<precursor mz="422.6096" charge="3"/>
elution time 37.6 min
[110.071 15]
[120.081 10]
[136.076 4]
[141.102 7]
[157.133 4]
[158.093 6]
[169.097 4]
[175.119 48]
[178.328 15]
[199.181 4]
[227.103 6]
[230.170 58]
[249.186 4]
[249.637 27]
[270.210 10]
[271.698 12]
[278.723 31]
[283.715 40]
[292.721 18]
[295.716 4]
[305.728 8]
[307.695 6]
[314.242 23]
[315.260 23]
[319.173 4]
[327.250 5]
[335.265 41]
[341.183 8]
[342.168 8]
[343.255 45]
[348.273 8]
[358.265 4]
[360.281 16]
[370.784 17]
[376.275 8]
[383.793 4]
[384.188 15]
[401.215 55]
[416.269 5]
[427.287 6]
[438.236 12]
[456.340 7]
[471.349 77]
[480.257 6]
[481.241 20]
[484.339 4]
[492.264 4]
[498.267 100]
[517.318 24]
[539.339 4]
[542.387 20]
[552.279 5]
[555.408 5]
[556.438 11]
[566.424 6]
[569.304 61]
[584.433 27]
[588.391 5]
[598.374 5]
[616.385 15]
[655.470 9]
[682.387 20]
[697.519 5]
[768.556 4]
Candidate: IK[TMT6plex]IIAPPER (confidence 99%)
Modified residues: a TMT 6/10/11-plex tag on K2 | Formula: C56[13C]4H105N14[15N]O14 | Theoretical neutral mass: 1264.8070 Da | Precursor error: -0.0 ppm | Bonds covered: 6 of 8 | Observed mass: 1264.807 Da
Interpreted peaks: int(AP-CO) at 141.102; y1-NH3+ at 158.093; int(AP) at 169.097; y1+ at 175.119; int(PE) at 227.103; intact tag at 230.170; y4++ at 249.637; b3-H2O++ at 283.715; b3++ at 292.721; y3-NH3+ at 384.188; y3+ at 401.215; b2+ at 471.349; y4-H2O+ at 480.257; y4-NH3+ at 481.241; y4+ at 498.267; y5-NH3+ at 552.279; a3+ at 556.438; b3-H2O+ at 566.424; y5+ at 569.304; b3+ at 584.433; int(K[TMT6plex]IIA) at 655.470; y6+ at 682.387; b4+ at 697.519; b5+ at 768.556

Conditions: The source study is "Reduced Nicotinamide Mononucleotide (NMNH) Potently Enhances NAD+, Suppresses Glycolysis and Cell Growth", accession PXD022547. The sample was obtained from Homo sapiens. Conditions of this sample: material: cultured cells. Cleavage enzyme: trypsin. Fragmentation by HCD; spectra measured on Orbitrap Fusion Lumos.